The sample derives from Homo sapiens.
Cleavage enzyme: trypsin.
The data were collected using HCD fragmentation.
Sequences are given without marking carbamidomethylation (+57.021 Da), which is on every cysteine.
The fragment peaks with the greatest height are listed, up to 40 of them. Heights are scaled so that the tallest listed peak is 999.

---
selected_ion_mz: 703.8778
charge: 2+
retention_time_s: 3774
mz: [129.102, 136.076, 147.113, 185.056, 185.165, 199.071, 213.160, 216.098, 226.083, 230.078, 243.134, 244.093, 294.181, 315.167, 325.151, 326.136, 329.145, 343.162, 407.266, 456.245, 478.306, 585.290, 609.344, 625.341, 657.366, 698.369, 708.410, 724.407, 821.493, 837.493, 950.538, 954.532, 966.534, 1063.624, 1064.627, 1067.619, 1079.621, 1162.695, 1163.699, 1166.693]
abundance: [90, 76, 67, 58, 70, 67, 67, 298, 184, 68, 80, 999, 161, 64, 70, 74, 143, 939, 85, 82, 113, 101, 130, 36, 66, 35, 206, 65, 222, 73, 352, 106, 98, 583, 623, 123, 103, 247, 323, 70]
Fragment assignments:
mz,ion
244.093,b2
343.162,b3
1064.627,y9 isotope
1063.624,y9
950.538,y8
1163.699,y10 isotope
216.098,a2
1162.695,y10
821.493,y7
708.410,y6
226.083,b2-H2O
294.181,y2
609.344,y5
478.306,y4
585.290,b5
129.102,y1-H2O
407.266,y3
456.245,b4
243.134,LE internal
326.136,b3-NH3
185.165,VL-CO internal
325.151,b3-H2O
147.113,y1
213.160,VL internal
315.167,a3
698.369,b6
Proposed sequence: NEVLEIVMAIFK at M+1
Certainty: 90%
Modified residues: none
Molecular formula: C65H108N14O18S
Monoisotopic mass: 1404.7687 Da
Intensity explained: 84%
Protein: Recoverin (RCVRN, P35243)
Neutral mass: 1405.741 Da (M+1 peak)
Stretches of unproven order: N1-E2